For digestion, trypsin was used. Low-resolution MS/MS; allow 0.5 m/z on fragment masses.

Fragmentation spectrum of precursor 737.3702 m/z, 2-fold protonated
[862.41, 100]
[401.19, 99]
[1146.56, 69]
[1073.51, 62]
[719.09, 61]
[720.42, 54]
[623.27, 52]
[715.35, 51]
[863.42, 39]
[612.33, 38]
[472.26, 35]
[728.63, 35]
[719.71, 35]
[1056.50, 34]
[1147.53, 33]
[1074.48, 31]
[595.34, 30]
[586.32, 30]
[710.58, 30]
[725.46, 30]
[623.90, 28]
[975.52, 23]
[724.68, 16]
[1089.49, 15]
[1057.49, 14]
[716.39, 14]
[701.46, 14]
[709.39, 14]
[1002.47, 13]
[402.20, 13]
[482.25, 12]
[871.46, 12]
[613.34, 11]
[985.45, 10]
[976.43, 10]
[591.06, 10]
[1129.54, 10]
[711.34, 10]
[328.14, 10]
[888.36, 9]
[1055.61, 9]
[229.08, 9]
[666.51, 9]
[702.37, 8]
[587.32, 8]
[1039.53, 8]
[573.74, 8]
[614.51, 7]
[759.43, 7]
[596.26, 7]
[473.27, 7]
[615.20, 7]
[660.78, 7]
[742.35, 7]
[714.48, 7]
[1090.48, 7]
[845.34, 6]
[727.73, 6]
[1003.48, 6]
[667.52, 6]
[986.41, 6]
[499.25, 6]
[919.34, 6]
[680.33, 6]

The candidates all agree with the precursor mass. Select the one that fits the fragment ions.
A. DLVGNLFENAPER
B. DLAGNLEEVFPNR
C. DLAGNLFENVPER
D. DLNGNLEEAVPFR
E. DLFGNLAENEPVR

Option A.

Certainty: 99%
Identified fragments:
401.19,y3
472.26,y4
586.32,y5
715.35,y6
862.41,y7
975.52,y8
1089.49,y9
1146.56,y10
573.74,y10^2
623.27,y11^2
680.33,y12^2
229.08,b2
328.14,b3
499.25,b5
612.33,b6
759.43,b7
888.36,b8
1002.47,b9
1073.51,b10
845.34,y7-NH3
1129.54,y10-NH3
482.25,b5-NH3
595.34,b6-NH3
742.35,b7-NH3
871.46,b8-NH3
985.45,b9-NH3
1055.61,b10-H2O
1056.50,b10-NH3
728.63,precursor-H2O^2
402.20,y3 M+1
473.27,y4 M+1
587.32,y5 M+1
596.26,b6-NH3 M+1
613.34,b6 M+1
716.39,y6 M+1
863.42,y7 M+1
976.43,y8 M+1
986.41,b9-NH3 M+1
1003.48,b9 M+1
1057.49,b10-NH3 M+1
1074.48,b10 M+1
1090.48,y9 M+1
1147.53,y10 M+1